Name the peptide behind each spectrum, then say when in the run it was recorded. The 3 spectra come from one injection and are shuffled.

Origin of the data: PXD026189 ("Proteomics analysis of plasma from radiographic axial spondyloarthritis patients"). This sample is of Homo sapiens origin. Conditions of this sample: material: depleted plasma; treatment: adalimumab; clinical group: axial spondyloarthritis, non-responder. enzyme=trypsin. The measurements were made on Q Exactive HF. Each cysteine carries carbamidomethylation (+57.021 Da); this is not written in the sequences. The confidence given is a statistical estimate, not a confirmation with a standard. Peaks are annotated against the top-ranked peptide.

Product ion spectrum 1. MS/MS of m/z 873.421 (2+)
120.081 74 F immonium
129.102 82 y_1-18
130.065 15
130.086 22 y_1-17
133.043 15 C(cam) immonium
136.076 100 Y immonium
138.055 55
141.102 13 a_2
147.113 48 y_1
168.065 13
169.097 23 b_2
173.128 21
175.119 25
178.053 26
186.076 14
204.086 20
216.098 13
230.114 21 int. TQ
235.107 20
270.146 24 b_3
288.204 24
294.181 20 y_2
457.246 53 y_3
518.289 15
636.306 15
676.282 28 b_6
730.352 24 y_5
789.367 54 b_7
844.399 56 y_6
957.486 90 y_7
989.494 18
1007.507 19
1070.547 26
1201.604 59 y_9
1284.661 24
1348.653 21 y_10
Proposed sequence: PATQM(ox)MILNCIYFK
ID confidence: 98%
Retention time: 76.5 min

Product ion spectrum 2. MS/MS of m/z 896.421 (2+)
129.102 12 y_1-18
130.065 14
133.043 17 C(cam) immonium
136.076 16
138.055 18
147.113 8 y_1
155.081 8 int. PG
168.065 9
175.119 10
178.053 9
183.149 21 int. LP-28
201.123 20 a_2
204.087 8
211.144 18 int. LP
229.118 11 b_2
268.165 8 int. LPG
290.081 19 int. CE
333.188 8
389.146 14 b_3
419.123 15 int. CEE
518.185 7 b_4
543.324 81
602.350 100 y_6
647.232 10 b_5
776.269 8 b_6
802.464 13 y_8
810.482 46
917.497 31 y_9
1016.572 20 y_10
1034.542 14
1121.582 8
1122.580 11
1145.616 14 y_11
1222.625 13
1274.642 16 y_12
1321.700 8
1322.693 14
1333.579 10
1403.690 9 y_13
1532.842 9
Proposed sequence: DICEEQ(deam)VN(deam)SLPGSITK
ID confidence: 99%
Retention time: 67.1 min

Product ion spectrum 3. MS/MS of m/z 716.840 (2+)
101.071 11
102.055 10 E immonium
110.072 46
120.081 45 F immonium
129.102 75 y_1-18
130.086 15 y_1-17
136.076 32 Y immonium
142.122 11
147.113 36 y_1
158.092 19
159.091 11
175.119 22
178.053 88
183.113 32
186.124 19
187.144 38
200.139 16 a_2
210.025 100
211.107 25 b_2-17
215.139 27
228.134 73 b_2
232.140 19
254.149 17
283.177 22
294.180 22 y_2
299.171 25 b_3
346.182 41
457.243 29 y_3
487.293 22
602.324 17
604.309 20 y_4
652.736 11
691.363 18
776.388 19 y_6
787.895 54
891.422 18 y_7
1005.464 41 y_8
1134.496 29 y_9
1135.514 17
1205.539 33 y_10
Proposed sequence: LNAENN(deam)ATFYFK
ID confidence: 98%
Retention time: 59.3 min